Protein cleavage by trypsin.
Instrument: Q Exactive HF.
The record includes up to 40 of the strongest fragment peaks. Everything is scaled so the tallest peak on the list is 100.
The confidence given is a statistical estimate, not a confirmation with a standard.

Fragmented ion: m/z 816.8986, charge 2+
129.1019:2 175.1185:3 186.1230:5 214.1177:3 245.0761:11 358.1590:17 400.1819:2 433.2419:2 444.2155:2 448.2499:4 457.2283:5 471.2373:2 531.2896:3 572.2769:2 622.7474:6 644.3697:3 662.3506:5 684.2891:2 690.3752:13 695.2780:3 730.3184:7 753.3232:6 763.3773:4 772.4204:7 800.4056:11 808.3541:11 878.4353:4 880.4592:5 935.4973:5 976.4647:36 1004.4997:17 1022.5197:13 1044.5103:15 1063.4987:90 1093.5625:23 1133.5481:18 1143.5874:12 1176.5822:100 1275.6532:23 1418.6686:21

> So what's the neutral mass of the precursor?
Applying (m/z − 1.00728) × 2 yields 1631.783 Da.

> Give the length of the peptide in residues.
It contains 15 residues.

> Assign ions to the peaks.
175.1185 y1, 448.2499 y4, 690.3752 y6, 976.4647 y9, 1063.4987 y10, 1176.5822 y11, 1275.6532 y12, 245.0761 b2, 358.1590 b3, 457.2283 b4, 400.1819 int GNDI

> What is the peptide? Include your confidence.
DELVLSGNDIESVSR - highly likely, 90%

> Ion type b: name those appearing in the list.
b2, b3 and b4.

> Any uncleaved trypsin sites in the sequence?
Count: 0.